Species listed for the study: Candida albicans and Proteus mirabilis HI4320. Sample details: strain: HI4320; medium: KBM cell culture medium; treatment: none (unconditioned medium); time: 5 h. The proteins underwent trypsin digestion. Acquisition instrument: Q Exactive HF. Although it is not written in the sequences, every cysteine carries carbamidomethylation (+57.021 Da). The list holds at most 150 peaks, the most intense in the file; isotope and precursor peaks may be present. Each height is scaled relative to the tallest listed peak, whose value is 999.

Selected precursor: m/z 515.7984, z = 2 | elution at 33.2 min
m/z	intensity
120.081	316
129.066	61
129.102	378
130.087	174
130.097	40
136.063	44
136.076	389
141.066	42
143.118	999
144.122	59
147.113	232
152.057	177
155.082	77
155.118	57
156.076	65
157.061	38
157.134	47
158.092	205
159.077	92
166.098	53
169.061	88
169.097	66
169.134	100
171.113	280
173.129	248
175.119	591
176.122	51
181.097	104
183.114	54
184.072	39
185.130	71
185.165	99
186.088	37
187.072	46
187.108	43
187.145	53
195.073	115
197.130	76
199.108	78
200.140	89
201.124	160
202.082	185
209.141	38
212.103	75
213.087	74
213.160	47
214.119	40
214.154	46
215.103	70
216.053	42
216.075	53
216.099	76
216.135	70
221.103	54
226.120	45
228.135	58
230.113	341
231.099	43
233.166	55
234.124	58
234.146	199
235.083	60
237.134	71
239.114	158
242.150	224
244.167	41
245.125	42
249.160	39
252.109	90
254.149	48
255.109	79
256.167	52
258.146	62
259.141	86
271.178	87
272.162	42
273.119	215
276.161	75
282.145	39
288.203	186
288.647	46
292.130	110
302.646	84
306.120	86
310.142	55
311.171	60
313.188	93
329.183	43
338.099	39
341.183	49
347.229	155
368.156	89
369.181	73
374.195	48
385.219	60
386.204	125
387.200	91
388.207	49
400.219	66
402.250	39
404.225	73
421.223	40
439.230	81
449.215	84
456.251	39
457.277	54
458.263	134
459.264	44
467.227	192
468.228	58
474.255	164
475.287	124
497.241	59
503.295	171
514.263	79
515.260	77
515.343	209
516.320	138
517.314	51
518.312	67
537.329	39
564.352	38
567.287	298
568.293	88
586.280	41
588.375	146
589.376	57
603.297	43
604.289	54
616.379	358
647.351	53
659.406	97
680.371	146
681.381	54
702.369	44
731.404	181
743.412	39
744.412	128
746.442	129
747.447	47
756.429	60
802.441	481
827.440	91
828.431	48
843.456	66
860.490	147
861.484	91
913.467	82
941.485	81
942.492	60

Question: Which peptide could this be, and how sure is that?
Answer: AVNSALQLSK, probability 0.99

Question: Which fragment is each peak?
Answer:
y1	147.113
y2	234.146
y3	347.229
y4	475.287
y5	588.375
y6	659.406
y7	746.442
y8	860.490
b2	171.113
y1-H2O	129.102
y1-NH3	130.087
y2-H2O	216.135
y4-H2O	457.277
y4-NH3	458.263
y8-NH3	843.456
a2	143.118
int. SAL-H2O	254.149
int. NSA-H2O	255.109
int. SAL	272.162
int. NSA	273.119
int. QLS-H2O	311.171
int. ALQ	313.188
int. QLS	329.183
int. NSAL	386.204
int. SALQ	400.219
a2 isotope	144.122
y4-NH3 isotope	459.264
y5 isotope	589.376
y7 isotope	747.447
Another precursor seems to contribute: HTEVHNFIYQTR/3 at m/z 515.59, with y1 175.119, b2 239.114, b3 368.156, y3 404.225, b4 467.227, y4 567.287, b5 604.289, y5 680.371, y6 827.440, y7 941.485